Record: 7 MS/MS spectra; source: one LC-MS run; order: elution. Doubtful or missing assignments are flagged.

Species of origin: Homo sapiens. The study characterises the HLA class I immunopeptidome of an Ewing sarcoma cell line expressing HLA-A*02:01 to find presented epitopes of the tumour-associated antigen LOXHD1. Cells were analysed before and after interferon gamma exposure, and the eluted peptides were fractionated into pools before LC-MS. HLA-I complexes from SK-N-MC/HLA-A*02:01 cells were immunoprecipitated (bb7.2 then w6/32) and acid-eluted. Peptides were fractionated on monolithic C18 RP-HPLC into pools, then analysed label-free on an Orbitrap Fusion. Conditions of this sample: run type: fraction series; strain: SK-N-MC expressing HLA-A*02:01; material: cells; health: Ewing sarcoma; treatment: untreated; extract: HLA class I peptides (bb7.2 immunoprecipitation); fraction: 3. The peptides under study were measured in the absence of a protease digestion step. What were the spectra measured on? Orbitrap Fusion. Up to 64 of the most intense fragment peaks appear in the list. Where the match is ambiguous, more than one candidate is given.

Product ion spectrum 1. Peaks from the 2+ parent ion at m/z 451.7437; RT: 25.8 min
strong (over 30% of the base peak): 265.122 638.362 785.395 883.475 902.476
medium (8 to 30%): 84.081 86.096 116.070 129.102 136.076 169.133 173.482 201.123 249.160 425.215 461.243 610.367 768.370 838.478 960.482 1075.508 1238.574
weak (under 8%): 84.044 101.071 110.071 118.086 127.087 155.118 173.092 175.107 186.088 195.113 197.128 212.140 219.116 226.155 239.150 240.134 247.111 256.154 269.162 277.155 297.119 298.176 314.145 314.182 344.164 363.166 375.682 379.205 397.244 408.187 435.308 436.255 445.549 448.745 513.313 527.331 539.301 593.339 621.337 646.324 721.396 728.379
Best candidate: KQGQPVM[+15.9949]V
ID confidence: near certain
Interpreted peaks: y1 +V (118.09); y2 +M[+15.9949] (265.12); y4 +PV (461.24); y6 +GQ (646.32); b3 +KQG (314.18); b6 +QPV (638.36); b7 +M[+15.9949] (785.40); y2-CH4SO (201.12); y2-H2O (247.11); y4-CH4SO (397.24); b2-H2O (239.15); b2-NH3 (240.13); b4-NH3 (425.22); b6-NH3 (621.34); b7-CH4SO (721.40); b7-NH3 (768.37); a6 (610.37); precursor (902.48); int(QGQ) (314.15); int(PVM[+15.9949]) (344.16); imm. Q-NH3 (84.04); imm. K-NH3 (84.08); imm. Q (101.07)

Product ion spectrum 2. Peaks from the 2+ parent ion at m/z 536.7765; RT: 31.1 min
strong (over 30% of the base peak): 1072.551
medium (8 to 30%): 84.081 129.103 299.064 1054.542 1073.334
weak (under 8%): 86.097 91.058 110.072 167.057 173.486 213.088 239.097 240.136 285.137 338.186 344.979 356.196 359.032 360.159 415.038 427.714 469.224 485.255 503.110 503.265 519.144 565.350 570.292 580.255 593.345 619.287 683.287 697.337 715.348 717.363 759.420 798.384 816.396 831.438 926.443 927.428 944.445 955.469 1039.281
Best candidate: KQTPDFHTV
ID confidence: very likely
Interpreted peaks: y3 +HTV (356.20); y4 +F (503.27); y6 +PD (715.35); y7 +T (816.40); b5 (570.29); b6 +F (717.36); b7(2+) +H (427.71); b8 +T (955.47); y3-H2O (338.19); y4-H2O (485.26); y6-H2O (697.34); y7-H2O (798.38); y8-H2O (926.44); y8-NH3 (927.43); b2-NH3 (240.14); precursor (1072.55); imm. K-NH3 (84.08); imm. H (110.07)

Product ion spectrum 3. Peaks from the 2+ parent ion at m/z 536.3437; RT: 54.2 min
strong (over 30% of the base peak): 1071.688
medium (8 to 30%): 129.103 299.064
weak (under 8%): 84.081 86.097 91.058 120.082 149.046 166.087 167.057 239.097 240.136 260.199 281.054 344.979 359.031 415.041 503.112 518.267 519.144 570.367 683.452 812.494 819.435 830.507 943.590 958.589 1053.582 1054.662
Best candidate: KLKAELEKL
ID confidence: toss-up
Next best: KLQTVLEKI (toss-up)
Different peptides fit this precursor.
Interpreted peaks (first sequence): y2 +KL (260.20); y7 (830.51); y8 +L (943.59); b5 (570.37); b6 +L (683.45); b7 +E (812.49); precursor (1071.69); imm. K-NH3 (84.08); imm. L/I (86.10)

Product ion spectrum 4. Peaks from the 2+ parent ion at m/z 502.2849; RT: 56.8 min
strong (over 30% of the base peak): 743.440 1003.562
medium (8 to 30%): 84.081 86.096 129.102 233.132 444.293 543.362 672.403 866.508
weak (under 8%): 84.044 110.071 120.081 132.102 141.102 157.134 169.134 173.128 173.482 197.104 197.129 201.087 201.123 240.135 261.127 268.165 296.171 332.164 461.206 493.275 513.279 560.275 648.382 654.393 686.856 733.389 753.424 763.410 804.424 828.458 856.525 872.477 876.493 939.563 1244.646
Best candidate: M[+15.9949]LAEVGRVL
ID confidence: near certain
Interpreted peaks: y1 +L (132.10); y4 +GRV (444.29); y5 +V (543.36); y6 +E (672.40); y7 +A (743.44); y8 +L (856.53); b2 +M[+15.9949]L (261.13); b3 +A (332.16); b4 +E (461.21); b5 +V (560.28); y6-H2O (654.39); b2-CH4SO (197.13); b3-CH4SO (268.17); a2 (233.13); precursor-H2O(2+) (493.28); precursor (1003.56); imm. E-H2O (84.04); imm. L/I (86.10)

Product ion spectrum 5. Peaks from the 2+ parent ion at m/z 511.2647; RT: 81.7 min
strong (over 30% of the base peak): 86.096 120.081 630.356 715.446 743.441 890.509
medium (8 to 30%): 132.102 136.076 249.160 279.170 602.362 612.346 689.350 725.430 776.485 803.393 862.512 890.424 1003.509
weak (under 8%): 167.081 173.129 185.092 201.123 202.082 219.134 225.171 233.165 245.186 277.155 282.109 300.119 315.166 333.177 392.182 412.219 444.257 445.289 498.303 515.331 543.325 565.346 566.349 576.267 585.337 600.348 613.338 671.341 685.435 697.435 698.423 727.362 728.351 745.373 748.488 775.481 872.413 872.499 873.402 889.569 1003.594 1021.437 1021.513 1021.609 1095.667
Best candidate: YLDPSLNSL
ID confidence: near certain
Interpreted peaks: y1 +L (132.10); y2 +S (219.13); y3 +N (333.18); y7 (745.37); b2 +YL (277.16); b3 +D (392.18); b5 +PS (576.27); b6 +L (689.35); b7 +N (803.39); b8 +S (890.42); y2-H2O (201.12); y3-H2O (315.17); y7-H2O (727.36); y7-NH3 (728.35); b6-H2O (671.34); b8-H2O (872.41); b8-NH3 (873.40); a2 (249.16); int(DPS-H2O) (282.11); int(DPS) (300.12); int(PSLN) (412.22); imm. L/I (86.10); imm. Y (136.08)
Likely also present: RISSVSIFL (2+, m/z 511.31): y2 (279.17); b4 (444.26); b5 (543.33); b6 (630.36); b7 (743.44); b8 (890.51)

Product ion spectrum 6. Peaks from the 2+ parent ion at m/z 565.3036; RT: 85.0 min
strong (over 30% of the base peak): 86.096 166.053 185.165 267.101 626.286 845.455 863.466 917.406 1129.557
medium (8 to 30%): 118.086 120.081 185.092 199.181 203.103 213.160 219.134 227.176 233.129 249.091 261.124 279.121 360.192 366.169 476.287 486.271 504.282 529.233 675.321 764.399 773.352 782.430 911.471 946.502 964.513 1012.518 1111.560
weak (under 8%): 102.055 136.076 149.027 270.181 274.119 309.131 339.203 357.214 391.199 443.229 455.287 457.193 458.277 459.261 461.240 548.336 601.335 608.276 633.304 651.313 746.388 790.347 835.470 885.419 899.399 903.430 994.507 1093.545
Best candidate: LLLDPTEETV
ID confidence: very likely
Interpreted peaks: y1 +V (118.09); y2 +T (219.13); y6 (675.32); y7 +D (790.35); y8 +L (903.43); b2 +LL (227.18); b4 +LD (455.29); b7 +PTE (782.43); b8 +E (911.47); b9 +T (1012.52); y8-H2O (885.42); b9-H2O (994.51); a2 (199.18); imm. L/I (86.10); imm. E (102.06)
Likely also present: VLGSFPYVTM[+15.9949] (2+, m/z 565.28): y1 (166.05); b2 (213.16); y2 (267.10); b3 (270.18); b4 (357.21); y3 (366.17); b5 (504.28); y4 (529.23); b6 (601.34); y5 (626.29); b7 (764.40); y6 (773.35); b8 (863.47); y8 (917.41); b9 (964.51)

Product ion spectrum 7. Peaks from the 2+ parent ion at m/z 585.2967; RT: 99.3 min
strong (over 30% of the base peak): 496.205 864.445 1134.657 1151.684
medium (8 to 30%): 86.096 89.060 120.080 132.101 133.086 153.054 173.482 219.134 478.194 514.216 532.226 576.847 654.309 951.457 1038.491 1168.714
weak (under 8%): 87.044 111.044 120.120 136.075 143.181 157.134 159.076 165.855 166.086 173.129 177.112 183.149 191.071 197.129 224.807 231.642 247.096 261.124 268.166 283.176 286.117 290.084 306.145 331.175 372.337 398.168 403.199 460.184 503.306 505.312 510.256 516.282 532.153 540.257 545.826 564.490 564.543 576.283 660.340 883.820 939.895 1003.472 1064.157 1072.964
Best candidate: SAFPIGSSGFSL
ID confidence: near certain
Interpreted peaks: y1 +L (132.10); y2 +S (219.13); y5 +SGF (510.26); y7 +GS (654.31); y9 +PI (864.45); b2 +SA (159.08); b3 +F (306.15); b4 +P (403.20); b5 +I (516.28); b7 +GS (660.34); b10 +SGF (951.46); b11 +S (1038.49); int(PIG) (268.17); imm. L/I (86.10); imm. F (120.08)